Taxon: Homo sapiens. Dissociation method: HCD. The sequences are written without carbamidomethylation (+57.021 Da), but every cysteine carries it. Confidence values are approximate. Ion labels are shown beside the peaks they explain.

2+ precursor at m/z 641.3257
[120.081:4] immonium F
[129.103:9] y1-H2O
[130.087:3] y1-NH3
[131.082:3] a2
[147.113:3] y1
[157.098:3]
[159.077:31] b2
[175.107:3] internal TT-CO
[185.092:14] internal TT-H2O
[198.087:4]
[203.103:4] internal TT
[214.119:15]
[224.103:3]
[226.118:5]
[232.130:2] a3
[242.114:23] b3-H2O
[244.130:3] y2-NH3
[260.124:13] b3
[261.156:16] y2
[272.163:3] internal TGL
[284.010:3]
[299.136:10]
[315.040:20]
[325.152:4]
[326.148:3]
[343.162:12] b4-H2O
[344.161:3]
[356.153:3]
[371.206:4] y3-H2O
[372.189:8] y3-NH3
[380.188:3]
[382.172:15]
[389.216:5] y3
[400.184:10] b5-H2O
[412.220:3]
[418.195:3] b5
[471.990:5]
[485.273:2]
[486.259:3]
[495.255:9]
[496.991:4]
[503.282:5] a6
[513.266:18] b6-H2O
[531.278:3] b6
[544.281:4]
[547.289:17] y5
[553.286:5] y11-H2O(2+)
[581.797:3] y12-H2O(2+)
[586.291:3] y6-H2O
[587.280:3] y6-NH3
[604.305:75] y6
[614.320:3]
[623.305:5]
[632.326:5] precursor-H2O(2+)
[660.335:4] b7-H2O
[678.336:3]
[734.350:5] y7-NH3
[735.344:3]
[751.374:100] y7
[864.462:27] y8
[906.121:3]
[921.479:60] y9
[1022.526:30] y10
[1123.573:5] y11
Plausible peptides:
- TGTTGLFGGTQNK - 99%
Modifications: none
Molecular formula: C54H88N16O20
Matched intensity: 79%
Protein's organism: Homo sapiens
Precursor neutral mass: 1280.637 Da
Residues the ladder does not order: T1-G2, G9-T10